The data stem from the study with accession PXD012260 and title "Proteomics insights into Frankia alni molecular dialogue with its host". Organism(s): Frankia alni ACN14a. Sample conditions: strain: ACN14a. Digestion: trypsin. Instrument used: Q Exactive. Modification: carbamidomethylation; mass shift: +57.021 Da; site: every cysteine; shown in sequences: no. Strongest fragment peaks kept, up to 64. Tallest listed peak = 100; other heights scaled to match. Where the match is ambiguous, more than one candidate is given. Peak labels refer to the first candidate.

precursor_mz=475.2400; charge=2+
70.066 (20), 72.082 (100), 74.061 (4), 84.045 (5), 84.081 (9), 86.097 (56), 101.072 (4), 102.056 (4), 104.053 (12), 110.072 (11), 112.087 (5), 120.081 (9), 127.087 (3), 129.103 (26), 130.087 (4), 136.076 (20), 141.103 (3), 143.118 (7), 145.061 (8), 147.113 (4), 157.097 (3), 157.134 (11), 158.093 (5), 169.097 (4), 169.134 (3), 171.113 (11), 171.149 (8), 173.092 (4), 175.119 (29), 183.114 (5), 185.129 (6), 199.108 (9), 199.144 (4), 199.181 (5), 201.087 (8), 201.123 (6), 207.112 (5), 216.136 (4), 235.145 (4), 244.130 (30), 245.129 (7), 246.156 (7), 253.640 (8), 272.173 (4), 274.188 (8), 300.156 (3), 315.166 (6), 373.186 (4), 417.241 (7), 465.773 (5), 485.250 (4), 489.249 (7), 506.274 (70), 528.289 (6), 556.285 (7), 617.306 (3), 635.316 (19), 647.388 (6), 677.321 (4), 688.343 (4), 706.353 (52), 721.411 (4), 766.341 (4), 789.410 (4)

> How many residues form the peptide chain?
Residues: 9.

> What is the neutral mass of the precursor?
From (m/z − 1.00728) × 2 we get 948.465 Da.

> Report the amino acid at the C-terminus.
Arginine, R.

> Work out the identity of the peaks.
y1 at 175.119; y4 at 506.274; y4^2+ at 253.640; y5 at 635.316; y6 at 706.353; b2 at 145.061; b3 at 244.130; b4 at 315.166; y1-NH3 at 158.093; y4-NH3 at 489.249; y5-H2O at 617.306; a3 at 216.136; GV-CO internal at 129.103; VA-CO internal at 143.118; GV internal at 157.097; VA internal at 171.113; AE-CO internal at 173.092; AE internal at 201.087; PF internal at 245.129; VAE internal at 300.156; imm P at 70.066; imm V at 72.082; imm E-H2O at 84.045; imm E at 102.056; imm R-NH3 at 112.087; imm F at 120.081

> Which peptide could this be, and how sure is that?
1. SGVAEPFSR (prob. 99%)

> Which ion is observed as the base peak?
The identity of the m/z 72.082 peak is imm V: the immonium ion of valine.

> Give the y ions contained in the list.
y1, y4, y5 and y6.

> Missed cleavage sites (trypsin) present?
No site was missed.

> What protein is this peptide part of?
Transcriptional repressor NrdR (nrdR, Q0RDY4), residues 12 to 20.